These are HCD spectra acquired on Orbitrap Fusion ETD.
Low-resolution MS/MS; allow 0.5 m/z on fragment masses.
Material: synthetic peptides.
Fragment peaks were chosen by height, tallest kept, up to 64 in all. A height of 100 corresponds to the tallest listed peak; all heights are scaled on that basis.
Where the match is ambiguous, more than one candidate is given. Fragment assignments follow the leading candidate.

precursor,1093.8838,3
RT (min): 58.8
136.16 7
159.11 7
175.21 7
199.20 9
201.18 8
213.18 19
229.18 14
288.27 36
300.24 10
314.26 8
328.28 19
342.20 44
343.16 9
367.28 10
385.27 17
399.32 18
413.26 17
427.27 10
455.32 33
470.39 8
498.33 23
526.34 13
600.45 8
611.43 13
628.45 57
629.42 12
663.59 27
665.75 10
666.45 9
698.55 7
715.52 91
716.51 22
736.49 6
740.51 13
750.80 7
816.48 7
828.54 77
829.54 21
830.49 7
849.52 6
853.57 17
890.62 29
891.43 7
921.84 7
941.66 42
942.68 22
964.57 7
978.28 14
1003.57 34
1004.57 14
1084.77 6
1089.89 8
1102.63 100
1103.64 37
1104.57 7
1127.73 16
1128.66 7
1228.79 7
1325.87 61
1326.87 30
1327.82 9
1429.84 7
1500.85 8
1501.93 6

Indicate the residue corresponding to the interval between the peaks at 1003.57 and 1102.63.
Gap 99.06: valine (V), residue mass 99.07.

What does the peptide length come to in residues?
29 residues in total.

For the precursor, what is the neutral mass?
3278.630 Da, found by subtracting 1.00728 from the m/z and multiplying the difference by 3.

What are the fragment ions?
  288.27 y2 +LR
  628.45 y5 +PQD
  715.52 y6 +S
  828.54 y7 +L
  941.66 y8 +I
  1127.73 y9 +W
  1228.79 y10 +T
  1325.87 y11 +P
  663.59 y11²⁺
  1089.89 y19²⁺
  1003.57 b9
  1102.63 b10 +V
  600.45 b11²⁺ +P
  1429.84 b13 +MV
  1500.85 b14 +A
  921.84 b17²⁺ +PDE
  978.28 b18²⁺ +L
  385.27 y3-H2O
  611.43 y5-NH3
  698.55 y6-NH3
  736.49 b7-NH3
  890.62 y15²⁺ or b8
  136.16 imm. Y
  159.11 imm. W
  629.42 y5 isotope
  716.51 y6 isotope
  829.54 y7 isotope
  942.68 y8 isotope
  1004.57 b9 isotope
  1103.64 b10 isotope
  1128.66 y9 isotope
  1501.93 b14 isotope

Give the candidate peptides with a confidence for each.
SSYDAQTHLVPMVAPDELPTWILSPQDLR
Certainty: 99%

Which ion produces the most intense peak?
For m/z 1102.63, the assignment is b10: the first 10 residues (SSYDAQTHLV), charge 1+.